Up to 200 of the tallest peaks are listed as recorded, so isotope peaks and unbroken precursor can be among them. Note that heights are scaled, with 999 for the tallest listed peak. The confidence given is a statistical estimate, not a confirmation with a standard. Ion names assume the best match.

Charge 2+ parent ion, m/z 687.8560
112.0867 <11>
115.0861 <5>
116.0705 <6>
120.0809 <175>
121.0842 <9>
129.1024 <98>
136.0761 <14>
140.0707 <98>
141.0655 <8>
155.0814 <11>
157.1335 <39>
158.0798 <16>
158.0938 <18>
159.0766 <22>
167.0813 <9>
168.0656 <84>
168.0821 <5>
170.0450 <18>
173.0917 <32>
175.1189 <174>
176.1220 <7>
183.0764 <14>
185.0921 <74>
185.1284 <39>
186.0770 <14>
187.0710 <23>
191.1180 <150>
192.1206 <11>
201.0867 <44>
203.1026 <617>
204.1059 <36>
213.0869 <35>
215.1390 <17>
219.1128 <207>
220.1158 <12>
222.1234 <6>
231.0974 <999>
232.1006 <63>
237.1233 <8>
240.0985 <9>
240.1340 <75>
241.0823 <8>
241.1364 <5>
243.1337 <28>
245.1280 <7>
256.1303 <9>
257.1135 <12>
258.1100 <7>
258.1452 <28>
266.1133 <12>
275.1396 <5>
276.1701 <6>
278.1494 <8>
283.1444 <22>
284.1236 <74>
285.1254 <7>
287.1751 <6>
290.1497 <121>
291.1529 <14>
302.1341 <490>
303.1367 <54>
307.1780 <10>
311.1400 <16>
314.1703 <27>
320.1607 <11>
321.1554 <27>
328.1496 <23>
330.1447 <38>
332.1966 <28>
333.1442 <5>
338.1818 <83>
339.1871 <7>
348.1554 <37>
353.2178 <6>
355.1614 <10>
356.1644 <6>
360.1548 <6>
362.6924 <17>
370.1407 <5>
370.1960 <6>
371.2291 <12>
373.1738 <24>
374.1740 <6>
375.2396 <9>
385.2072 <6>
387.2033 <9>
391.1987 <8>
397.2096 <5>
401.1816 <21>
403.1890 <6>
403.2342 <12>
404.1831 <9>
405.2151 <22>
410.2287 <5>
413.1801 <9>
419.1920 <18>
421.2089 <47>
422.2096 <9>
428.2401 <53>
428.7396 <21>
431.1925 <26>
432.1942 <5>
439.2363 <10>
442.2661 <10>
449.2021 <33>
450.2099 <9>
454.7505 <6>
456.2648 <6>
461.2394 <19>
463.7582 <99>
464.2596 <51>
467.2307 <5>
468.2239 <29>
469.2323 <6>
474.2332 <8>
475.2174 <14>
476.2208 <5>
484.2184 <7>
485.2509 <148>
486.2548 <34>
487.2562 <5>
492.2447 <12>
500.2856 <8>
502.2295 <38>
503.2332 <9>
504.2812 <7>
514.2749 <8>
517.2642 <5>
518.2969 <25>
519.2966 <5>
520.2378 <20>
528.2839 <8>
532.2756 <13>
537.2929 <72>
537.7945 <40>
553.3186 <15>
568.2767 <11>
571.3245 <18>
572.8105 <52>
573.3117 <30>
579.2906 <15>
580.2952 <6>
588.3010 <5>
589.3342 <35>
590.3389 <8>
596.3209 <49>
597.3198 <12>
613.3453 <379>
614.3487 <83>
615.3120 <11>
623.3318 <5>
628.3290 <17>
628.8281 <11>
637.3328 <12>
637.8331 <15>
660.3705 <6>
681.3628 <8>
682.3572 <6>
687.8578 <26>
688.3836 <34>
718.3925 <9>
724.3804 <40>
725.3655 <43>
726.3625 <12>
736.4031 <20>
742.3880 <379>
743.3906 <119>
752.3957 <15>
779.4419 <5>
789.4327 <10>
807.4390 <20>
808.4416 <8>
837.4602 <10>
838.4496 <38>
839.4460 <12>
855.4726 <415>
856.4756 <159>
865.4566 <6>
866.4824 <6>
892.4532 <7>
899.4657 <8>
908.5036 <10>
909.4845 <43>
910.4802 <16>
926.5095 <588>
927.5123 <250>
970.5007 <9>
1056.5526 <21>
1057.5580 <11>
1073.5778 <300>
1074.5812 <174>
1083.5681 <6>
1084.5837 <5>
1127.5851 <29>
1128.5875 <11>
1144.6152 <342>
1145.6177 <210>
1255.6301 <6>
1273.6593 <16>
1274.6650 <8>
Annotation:
175.1189: y(1) +R
338.1818: y(2) +Y
485.2509: y(3) +F
613.3453: y(4) +K
742.3880: y(5) +E
855.4726: y(6) +L
428.2401: y(6)²⁺
926.5095: y(7) +A
463.7582: y(7)²⁺
1073.5778: y(8) +F
537.2929: y(8)²⁺
1144.6152: y(9) +A
572.8105: y(9)²⁺
1273.6593: y(10) +E
637.3328: y(10)²⁺
231.0974: b(2) +TE
302.1341: b(3) +A
449.2021: b(4) +F
520.2378: b(5) +A
158.0938: y(1)-NH3
321.1554: y(2)-NH3
468.2239: y(3)-NH3
596.3209: y(4)-NH3
724.3804: y(5)-H2O
725.3655: y(5)-NH3
362.6924: y(5)-H2O²⁺
837.4602: y(6)-H2O
838.4496: y(6)-NH3
908.5036: y(7)-H2O
909.4845: y(7)-NH3
454.7505: y(7)-H2O²⁺
1056.5526: y(8)-NH3
528.2839: y(8)-H2O²⁺
1127.5851: y(9)-NH3
628.3290: y(10)-H2O²⁺
213.0869: b(2)-H2O
284.1236: b(3)-H2O
431.1925: b(4)-H2O
502.2295: b(5)-H2O
615.3120: b(6)-H2O
203.1026: a(2)
421.2089: a(4)
492.2447: a(5)
687.8578: p²⁺
157.1335: internal-AL-CO
173.0917: internal-EA-CO
183.0764: internal-EA-H2O
185.1284: internal-AL
191.1180: internal-AF-CO
201.0867: internal-EA
215.1390: internal-LE-CO
219.1128: internal-AF
240.1340: internal-EK-H2O
243.1337: internal-LE
258.1452: internal-EK
276.1701: internal-KF
283.1444: internal-FY-CO
290.1497: internal-AFA
311.1400: internal-FY
314.1703: internal-ALE
330.1447: internal-EAF-H2O
332.1966: internal-FAL
348.1554: internal-EAF
353.2178: internal-LEK-H2O
371.2291: internal-LEK
387.2033: internal-EKF-H2O
403.2342: internal-AFAL
405.2151: internal-EKF
419.1920: internal-EAFA
439.2363: internal-KFY
442.2661: internal-ALEK
461.2394: internal-FALE
518.2969: internal-LEKF
568.2767: internal-EKFY
112.0867: imm(R-NH3)
120.0809: imm(F)
136.0761: imm(Y)
121.0842: imm(F) 13C
176.1220: y(1) 13C
192.1206: internal-AF-CO 13C
204.1059: a(2) 13C
220.1158: internal-AF 13C
232.1006: b(2) 13C
241.1364: internal-EK-H2O 13C
285.1254: b(3)-H2O 13C
291.1529: internal-AFA 13C
303.1367: b(3) 13C
339.1871: y(2) 13C
422.2096: a(4) 13C
428.7396: y(6)²⁺ 13C
432.1942: b(4)-H2O 13C
450.2099: b(4) 13C
464.2596: y(7)²⁺ 13C
486.2548: y(3) 13C
487.2562: y(3) 13C2
503.2332: b(5)-H2O 13C
519.2966: internal-LEKF 13C
537.7945: y(8)²⁺ 13C
573.3117: y(9)²⁺ 13C
597.3198: y(4)-NH3 13C
614.3487: y(4) 13C
628.8281: y(10)-H2O²⁺ 13C
637.8331: y(10)²⁺ 13C
726.3625: y(5)-NH3 13C
743.3906: y(5) 13C
839.4460: y(6)-NH3 13C
856.4756: y(6) 13C
910.4802: y(7)-NH3 13C
927.5123: y(7) 13C
1057.5580: y(8)-NH3 13C
1074.5812: y(8) 13C
1128.5875: y(9)-NH3 13C
1145.6177: y(9) 13C
1274.6650: y(10) 13C
Proposed sequence: TEAFALEKFYR
Confidence: confident, 99%
Matched intensity: 88%
Stretches of unproven order: none

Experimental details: Experimental condition: run type: standard. Fragmentation: HCD. Material: synthetic peptides.